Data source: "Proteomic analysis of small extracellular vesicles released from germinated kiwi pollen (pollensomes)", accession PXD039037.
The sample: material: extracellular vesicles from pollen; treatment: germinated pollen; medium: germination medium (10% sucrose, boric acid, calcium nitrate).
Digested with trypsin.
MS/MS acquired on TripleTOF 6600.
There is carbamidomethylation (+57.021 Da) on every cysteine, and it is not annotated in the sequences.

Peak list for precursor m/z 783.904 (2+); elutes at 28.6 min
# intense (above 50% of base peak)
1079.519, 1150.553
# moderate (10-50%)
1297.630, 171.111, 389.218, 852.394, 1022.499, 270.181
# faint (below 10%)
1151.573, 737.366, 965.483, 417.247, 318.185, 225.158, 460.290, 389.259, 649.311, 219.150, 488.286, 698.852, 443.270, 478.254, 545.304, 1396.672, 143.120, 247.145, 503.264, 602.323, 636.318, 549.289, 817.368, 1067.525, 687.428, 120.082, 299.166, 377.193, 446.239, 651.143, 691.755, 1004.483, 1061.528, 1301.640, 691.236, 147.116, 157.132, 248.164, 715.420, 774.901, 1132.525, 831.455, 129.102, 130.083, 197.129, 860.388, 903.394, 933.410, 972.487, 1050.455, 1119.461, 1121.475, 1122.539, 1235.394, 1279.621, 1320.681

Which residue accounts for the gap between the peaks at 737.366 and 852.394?
The gap equals 115.028 and corresponds to aspartate (D), which has a residue mass of 115.027.

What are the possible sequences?
VAVFAGGIDTSATETK
Assignment confidence: 99%

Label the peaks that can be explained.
{"120.082": "imm(F)", "129.102": "y1-H2O+", "143.120": "a2+", "171.111": "b2+", "219.150": "int(VF-CO)", "247.145": "int(VF)", "248.164": "y2+", "270.181": "b3+", "389.218": "int(AVFA)", "417.247": "b4+", "460.290": "a5+", "478.254": "y4+", "488.286": "b5+", "545.304": "b6+", "549.289": "y5+", "602.323": "b7+", "636.318": "y6+", "649.311": "y13++", "698.852": "y14++", "715.420": "b8+", "737.366": "y7+", "774.901": "precursor-H2O++", "852.394": "y8+", "965.483": "y9+", "1004.483": "y10-H2O+", "1022.499": "y10+", "1061.528": "y11-H2O+", "1079.519": "y11+", "1150.553": "y12+", "1279.621": "y13-H2O+", "1297.630": "y13+", "1301.640": "b14-H2O+", "1396.672": "y14+"}